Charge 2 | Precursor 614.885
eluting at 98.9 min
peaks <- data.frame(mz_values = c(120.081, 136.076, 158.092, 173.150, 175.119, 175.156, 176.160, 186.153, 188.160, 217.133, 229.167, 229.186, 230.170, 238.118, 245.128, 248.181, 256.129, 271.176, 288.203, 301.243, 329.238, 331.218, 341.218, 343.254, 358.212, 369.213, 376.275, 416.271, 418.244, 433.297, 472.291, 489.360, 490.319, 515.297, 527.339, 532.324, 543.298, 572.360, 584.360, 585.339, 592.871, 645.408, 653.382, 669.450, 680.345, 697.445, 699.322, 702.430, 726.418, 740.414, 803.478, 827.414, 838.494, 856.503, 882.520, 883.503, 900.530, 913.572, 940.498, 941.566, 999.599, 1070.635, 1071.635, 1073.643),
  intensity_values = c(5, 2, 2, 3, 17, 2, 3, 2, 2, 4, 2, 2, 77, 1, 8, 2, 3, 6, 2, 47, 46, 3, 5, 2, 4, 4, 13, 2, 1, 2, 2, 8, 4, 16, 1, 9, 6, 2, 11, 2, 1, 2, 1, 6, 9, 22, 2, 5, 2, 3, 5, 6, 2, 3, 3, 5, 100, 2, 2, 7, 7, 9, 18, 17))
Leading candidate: [+229.1629]-VPTGLPFIR, very high, 99%
Elemental formula: C56[13C]4H98N13[15N]O13
Calculated monoisotopic mass: 1227.7542 Da
Backbone bonds with an ion: 7 of 8
Protein's organism: Drosophila melanogaster
Neutral mass: 1227.755 Da
Stretches of unproven order: P6-F7
Assignments:
ion	m/z
immonium F	120.081
y1-NH3	158.092
y1	175.119
int. PF-CO	217.133
whole tag	230.170
int. PTG-H2O	238.118
int. PF	245.128
int. PTG	256.129
y2-NH3	271.176
y2	288.203
a1	301.243
b1	329.238
int. LPF	358.212
int. PTGL	369.213
y3-NH3	418.244
y4-NH3	515.297
b3	527.339
y4	532.324
b4	584.360
y5	645.408
a5	669.450
b5	697.445
y6	702.430
y7	803.478
y8-H2O	882.520
y8-NH3	883.503
y8	900.530
a7	913.572
b7	941.566

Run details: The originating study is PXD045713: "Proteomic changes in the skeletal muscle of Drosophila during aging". Sample source (organism): Drosophila melanogaster. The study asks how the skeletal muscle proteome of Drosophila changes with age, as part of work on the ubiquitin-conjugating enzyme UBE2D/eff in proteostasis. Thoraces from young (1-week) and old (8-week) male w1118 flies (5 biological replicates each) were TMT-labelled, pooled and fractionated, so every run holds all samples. Sample details: run type: fraction series; strain: w1118; material: thorax (skeletal muscle), male; mixed conditions: age 1 week and 8 weeks; fraction: 13. Digestion was done with trypsin. MS instrument: Orbitrap Fusion | fragmentation: HCD.